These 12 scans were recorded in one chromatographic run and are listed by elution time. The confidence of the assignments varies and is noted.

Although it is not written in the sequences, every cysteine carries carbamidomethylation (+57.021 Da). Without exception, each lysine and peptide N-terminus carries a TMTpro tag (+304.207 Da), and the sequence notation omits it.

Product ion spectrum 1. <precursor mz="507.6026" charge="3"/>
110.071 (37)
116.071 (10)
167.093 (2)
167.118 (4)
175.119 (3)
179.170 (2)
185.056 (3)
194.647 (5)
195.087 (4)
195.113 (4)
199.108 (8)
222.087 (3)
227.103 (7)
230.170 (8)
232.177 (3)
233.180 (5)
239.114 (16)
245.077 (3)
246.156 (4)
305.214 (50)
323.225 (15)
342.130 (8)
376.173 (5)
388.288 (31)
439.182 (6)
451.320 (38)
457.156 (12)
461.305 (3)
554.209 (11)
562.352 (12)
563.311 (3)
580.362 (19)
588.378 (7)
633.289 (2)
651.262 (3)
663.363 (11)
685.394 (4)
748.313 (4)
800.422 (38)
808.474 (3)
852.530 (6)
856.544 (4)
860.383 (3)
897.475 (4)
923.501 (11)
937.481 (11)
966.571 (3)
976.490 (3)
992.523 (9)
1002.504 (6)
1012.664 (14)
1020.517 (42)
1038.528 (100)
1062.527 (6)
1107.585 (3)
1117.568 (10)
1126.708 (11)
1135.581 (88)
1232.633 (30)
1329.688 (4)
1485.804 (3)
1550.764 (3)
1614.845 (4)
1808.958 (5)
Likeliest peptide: unknown

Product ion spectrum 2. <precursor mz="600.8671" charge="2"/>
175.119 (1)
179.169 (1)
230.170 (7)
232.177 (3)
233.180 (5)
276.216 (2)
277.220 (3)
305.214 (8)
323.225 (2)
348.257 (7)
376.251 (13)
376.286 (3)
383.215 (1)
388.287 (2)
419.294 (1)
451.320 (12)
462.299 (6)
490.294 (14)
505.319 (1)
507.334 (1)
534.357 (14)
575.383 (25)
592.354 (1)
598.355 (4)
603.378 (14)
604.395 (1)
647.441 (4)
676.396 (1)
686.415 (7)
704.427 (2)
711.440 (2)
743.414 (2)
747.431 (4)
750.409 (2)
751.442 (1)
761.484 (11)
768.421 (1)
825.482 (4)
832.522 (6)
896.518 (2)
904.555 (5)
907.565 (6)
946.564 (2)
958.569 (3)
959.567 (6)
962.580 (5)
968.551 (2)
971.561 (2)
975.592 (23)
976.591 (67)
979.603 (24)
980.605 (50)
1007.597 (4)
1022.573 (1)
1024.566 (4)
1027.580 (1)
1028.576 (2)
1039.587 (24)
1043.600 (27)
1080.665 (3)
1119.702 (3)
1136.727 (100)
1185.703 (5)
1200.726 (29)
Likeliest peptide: no peptide assigned

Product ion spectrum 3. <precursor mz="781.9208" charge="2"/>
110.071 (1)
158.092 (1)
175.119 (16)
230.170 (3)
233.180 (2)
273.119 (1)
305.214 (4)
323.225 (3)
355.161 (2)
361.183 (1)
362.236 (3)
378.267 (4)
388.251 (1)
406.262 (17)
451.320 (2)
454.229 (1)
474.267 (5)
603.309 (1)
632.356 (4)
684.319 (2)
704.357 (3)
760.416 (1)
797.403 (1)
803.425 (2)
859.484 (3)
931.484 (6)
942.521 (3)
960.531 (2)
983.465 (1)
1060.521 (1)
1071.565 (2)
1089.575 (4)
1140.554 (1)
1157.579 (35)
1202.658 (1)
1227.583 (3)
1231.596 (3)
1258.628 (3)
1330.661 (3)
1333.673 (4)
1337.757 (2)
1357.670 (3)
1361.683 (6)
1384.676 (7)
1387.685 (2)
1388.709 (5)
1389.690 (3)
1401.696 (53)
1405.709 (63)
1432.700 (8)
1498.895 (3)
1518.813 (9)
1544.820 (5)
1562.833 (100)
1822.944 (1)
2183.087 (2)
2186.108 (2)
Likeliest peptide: no confident match

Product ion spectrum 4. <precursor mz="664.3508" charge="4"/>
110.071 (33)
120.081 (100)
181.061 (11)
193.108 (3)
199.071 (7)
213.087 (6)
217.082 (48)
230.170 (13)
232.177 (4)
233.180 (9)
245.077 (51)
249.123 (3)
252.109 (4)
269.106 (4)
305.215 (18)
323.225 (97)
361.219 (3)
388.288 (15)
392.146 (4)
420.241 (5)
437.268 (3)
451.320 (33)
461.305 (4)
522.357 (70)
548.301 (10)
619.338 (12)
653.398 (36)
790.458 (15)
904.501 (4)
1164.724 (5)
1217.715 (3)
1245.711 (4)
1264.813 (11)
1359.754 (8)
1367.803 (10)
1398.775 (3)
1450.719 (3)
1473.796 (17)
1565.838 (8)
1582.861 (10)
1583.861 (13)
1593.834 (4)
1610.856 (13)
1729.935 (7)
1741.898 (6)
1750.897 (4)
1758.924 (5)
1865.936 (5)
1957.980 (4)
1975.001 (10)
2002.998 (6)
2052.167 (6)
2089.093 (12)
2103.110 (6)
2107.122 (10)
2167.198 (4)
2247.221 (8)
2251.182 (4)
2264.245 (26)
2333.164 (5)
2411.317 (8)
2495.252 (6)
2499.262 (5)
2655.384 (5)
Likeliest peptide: none found

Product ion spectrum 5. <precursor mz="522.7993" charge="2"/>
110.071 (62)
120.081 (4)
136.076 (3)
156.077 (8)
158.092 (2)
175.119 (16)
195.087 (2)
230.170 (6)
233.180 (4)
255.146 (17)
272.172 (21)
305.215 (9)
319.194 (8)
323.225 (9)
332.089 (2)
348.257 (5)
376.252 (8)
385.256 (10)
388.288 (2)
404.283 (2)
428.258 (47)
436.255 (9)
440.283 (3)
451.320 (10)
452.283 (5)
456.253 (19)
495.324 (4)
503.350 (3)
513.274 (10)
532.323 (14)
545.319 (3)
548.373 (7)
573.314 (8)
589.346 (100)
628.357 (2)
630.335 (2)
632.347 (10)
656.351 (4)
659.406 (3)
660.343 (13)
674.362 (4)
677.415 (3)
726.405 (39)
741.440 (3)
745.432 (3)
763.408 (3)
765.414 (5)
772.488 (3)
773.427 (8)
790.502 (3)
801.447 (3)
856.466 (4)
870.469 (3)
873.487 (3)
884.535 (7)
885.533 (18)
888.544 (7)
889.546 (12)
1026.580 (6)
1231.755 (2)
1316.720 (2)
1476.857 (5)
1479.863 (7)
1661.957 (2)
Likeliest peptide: no peptide assigned

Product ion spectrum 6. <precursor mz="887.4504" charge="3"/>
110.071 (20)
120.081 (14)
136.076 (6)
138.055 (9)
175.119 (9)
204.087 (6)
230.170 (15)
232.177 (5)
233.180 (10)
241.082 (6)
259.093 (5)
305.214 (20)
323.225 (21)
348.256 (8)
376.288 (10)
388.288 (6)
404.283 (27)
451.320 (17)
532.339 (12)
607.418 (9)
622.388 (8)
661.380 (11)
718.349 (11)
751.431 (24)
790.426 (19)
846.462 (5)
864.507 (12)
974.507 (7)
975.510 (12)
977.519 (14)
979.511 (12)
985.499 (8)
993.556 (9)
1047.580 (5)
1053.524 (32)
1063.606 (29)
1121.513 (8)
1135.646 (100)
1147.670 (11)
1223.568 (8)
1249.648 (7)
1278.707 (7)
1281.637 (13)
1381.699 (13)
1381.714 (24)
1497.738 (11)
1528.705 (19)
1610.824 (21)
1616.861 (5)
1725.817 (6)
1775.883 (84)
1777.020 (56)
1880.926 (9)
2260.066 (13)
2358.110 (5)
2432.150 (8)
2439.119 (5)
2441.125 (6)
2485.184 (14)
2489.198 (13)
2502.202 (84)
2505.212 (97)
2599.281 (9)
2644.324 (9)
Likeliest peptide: unidentified

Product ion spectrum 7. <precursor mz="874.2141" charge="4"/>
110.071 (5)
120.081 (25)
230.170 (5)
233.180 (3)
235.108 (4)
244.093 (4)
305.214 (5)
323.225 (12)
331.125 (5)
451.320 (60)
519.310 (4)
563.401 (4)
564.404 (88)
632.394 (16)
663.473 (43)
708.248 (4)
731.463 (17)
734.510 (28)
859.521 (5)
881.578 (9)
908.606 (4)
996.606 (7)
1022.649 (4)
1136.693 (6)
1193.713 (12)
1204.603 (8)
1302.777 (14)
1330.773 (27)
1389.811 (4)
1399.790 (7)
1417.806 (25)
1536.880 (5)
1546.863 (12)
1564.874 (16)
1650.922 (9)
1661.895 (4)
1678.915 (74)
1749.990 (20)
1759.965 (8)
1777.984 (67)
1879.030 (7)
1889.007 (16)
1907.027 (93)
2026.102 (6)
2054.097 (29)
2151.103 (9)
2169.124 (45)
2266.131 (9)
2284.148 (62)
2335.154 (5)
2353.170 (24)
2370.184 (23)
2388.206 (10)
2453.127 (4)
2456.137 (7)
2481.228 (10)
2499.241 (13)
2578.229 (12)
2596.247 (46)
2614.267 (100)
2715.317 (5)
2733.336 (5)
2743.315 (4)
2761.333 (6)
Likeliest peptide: unidentified

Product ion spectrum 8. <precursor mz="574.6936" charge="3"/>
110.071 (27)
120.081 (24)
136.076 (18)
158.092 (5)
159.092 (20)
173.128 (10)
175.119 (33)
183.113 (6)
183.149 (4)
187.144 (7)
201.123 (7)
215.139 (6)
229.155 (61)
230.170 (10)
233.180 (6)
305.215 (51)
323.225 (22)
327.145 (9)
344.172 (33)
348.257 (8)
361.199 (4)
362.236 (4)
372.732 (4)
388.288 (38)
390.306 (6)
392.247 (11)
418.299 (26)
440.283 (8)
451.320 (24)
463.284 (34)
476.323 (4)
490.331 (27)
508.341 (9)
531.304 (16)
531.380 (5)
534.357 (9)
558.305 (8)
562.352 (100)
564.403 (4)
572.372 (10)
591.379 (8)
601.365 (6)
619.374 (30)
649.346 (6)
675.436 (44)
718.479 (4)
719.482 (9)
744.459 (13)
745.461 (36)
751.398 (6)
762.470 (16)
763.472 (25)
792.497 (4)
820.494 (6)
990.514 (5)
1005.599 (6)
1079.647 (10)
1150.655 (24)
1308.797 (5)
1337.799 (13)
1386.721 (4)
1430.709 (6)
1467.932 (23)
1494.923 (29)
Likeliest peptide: unassigned

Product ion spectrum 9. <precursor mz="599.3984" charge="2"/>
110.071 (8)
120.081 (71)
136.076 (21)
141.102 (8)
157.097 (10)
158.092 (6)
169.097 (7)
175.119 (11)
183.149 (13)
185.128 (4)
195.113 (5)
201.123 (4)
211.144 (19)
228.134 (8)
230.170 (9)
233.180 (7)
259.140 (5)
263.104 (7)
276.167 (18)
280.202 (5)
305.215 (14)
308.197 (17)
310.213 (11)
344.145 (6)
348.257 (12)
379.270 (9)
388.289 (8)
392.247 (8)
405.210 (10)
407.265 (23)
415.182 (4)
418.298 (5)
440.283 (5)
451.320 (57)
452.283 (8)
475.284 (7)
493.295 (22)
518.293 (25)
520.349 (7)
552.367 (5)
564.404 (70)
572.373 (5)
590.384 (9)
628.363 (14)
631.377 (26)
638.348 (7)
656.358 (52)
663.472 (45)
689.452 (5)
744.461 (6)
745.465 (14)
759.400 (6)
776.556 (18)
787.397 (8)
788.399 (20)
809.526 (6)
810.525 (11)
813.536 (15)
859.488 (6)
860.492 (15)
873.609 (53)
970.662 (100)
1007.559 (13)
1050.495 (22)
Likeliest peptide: no confident match
Some peaks fit a peptide that may have been co-isolated: STYMFDLLLETR [z=3] - y_1 175.119, y_2 276.167, y_3 405.210, b_2 493.295, y_4 518.293, y_5 631.377, b_3 656.358, y_6 744.461, b_4 787.397, y_7 859.488

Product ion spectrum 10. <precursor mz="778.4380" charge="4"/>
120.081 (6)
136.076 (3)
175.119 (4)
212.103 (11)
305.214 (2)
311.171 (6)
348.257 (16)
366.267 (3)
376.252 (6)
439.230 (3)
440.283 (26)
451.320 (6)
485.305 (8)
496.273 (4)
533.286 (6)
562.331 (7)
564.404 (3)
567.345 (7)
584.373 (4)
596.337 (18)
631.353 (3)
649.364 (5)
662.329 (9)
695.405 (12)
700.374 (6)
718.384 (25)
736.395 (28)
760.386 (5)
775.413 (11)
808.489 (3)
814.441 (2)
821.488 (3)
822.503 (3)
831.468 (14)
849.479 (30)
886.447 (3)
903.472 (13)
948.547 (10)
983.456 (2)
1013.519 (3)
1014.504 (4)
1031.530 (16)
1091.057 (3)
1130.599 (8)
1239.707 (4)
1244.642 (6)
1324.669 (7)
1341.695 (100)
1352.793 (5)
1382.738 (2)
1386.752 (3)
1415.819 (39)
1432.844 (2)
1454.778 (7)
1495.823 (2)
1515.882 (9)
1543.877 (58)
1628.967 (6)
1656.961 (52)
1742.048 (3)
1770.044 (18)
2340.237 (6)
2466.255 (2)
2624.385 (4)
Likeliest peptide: no confident match

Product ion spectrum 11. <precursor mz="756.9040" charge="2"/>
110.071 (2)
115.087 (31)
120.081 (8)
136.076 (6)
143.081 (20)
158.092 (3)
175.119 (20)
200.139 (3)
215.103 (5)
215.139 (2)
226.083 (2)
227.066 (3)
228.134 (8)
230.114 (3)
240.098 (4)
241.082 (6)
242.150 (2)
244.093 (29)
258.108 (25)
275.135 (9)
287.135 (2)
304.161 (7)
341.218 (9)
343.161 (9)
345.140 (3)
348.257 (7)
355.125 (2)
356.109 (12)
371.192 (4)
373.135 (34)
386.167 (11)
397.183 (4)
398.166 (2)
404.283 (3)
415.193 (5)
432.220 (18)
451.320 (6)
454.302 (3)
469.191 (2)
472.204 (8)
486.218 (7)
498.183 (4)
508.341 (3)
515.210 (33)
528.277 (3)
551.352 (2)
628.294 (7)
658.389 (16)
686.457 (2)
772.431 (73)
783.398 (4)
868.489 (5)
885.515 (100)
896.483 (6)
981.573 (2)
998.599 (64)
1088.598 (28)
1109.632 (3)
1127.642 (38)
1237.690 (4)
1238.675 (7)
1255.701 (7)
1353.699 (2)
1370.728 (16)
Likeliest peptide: not identified

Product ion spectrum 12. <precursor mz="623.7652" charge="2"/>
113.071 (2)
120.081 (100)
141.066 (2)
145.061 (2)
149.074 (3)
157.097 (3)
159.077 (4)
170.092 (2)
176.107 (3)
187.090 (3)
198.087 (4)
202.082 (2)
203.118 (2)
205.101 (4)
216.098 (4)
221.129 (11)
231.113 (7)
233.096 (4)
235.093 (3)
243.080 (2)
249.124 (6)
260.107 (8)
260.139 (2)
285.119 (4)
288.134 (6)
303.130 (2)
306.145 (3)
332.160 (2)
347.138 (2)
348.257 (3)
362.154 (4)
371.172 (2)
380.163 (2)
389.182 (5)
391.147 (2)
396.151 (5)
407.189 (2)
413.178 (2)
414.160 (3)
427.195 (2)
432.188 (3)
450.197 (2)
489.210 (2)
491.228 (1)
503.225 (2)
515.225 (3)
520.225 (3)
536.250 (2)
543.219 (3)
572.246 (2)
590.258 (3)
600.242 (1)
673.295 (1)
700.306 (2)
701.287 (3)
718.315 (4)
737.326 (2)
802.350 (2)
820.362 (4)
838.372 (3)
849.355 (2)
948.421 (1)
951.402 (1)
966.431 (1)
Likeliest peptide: none found

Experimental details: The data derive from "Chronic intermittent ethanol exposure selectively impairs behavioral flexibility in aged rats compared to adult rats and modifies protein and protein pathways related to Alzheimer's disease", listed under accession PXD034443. Sample organism: Rattus norvegicus. Conditions of this sample: material: hippocampus; time: aged (70 weeks old at start); tmt mix: ethanol gavage and water gavage rats; fraction: 10. The sample was digested using trypsin. Analysis was carried out on Q Exactive HF.